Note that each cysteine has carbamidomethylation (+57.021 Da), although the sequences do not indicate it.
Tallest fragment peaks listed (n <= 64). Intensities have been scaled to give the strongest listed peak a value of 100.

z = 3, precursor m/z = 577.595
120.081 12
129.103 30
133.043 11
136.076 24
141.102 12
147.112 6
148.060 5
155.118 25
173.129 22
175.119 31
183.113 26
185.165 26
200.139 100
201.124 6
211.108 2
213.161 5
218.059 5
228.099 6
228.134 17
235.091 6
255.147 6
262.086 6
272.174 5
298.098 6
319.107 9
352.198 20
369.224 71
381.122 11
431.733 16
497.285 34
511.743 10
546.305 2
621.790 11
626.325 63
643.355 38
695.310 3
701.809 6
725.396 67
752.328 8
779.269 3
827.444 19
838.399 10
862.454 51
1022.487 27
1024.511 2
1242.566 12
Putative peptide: NLTCGYCHVEQPPR
Estimated confidence: 0.99
Elemental formula: C72H111N23O23S2; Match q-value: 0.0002; Precursor neutral mass: 1729.763 Da; Order not fixed by the main ion series: N1-L2, G5-Y6
Peak identities: 200.14 a2+; 369.22 y3+; 725.40 y6+; 626.33 y5+; 862.45 y7+; 497.29 y4+; 175.12 y1+; 1022.49 y8+; 136.08 immonium Y; 352.20 y3-NH3+; 228.13 b2+; 431.73 y7++; 1242.57 y10+; 621.79 y10++; 133.04 immonium C(cam); 381.12 CGY internal; 511.74 y8++; 319.11 TCG internal; 752.33 y12++; 701.81 y11++; 255.15 y2-NH3+; 298.10 CH internal; 262.09 TC internal; 218.06 CG internal; 272.17 y2+; 211.11 b2-NH3+

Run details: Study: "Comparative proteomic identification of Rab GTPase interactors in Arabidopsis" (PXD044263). Sample organism: Arabidopsis thaliana. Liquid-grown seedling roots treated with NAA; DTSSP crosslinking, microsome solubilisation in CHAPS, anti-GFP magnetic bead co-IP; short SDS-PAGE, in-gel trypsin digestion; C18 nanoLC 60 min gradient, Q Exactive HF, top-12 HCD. Recorded for this sample: strain: Col-0; material: roots; treatment: naphthyl acetic acid; dose: 5 µM; time: 3 days after treatment (17 days growth); medium: 0.3x Murashige and Skoog, 1% sucrose, liquid; extract: anti-GFP co-immunoprecipitation of crosslinked microsomes. Digestion of the proteins employed trypsin.